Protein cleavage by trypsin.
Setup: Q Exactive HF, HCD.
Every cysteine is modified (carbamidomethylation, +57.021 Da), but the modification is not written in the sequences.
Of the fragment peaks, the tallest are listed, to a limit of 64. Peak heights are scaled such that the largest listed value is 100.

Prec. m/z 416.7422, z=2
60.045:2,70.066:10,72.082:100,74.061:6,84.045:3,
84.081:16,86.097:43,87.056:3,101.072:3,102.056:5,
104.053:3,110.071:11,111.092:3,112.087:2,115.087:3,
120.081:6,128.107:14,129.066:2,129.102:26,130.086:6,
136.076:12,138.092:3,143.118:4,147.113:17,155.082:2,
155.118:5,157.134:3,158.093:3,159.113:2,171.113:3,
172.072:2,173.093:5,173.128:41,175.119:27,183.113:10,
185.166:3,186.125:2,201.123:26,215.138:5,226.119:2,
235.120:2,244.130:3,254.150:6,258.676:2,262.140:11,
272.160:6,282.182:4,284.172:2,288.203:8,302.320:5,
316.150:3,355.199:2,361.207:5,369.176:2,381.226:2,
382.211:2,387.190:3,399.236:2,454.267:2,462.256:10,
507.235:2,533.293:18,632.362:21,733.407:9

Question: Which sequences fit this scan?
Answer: VTVATVDK, 0.99

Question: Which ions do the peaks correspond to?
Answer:
mz,ion
72.08,imm V
74.06,imm T
84.08,imm K-NH3
129.10,y1-H2O
130.09,y1-NH3
143.12,int(VA-CO)
147.11,y1
155.08,int(AT-H2O)
171.11,int(VA)
173.09,int(AT)
173.13,a2
183.11,b2-H2O
201.12,b2
244.13,y2-H2O
254.15,int(TVA-H2O)
262.14,y2
272.16,int(TVA)
282.18,b3-H2O
316.15,int(TVD)
361.21,y3
387.19,int(ATVD)
454.27,b5-H2O
462.26,y4
533.29,y5
632.36,y6
733.41,y7

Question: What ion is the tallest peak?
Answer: For m/z 72.082, the assignment is imm V: the immonium ion of valine.

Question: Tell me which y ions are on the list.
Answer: y1, y2, y3, y4, y5, y6 and y7.

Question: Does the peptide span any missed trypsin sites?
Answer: No.